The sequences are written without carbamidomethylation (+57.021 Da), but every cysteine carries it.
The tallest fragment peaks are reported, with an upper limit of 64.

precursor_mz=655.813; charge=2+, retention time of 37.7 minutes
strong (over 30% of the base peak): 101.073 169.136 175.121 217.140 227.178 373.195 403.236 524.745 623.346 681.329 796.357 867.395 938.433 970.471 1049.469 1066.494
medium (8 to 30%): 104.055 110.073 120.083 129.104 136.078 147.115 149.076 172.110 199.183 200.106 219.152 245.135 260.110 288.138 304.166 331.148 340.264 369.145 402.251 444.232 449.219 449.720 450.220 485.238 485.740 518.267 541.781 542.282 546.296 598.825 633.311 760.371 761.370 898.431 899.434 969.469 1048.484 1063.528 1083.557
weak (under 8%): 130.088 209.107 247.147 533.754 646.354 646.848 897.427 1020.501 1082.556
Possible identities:
1. LMQAADYDVER	confident, 99%
Mods: none | Elemental formula: C55H87N15O20S | Theoretical neutral mass: 1309.5973 Da | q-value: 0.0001 | Residues whose order the peaks leave open: L1-M2
Labelled peaks:
175.12,y1
304.17,y2
403.24,y3
518.27,y4
681.33,y5
796.36,y6
867.40,y7
938.43,y8
1066.49,y9
533.75,y9++
245.14,b2
373.20,b3
444.23,b4
1048.48,y9-H2O
1049.47,y9-NH3
524.75,y9-H2O++
217.14,a2
172.11,internal-QA-CO
200.11,internal-QA
260.11,internal-MQ
331.15,internal-MQA
101.07,imm. Q
104.06,imm. M
136.08,imm. Y

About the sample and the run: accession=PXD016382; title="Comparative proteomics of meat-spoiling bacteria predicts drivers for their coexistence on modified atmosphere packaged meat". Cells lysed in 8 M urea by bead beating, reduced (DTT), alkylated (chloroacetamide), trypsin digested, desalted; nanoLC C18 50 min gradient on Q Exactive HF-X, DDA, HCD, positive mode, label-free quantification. Recorded for this sample: material: bacterial cells; medium: meat simulation medium; time: exponential growth phase. Proteins were subjected to digestion with trypsin. Run on Q Exactive HF-X, fragmented with HCD.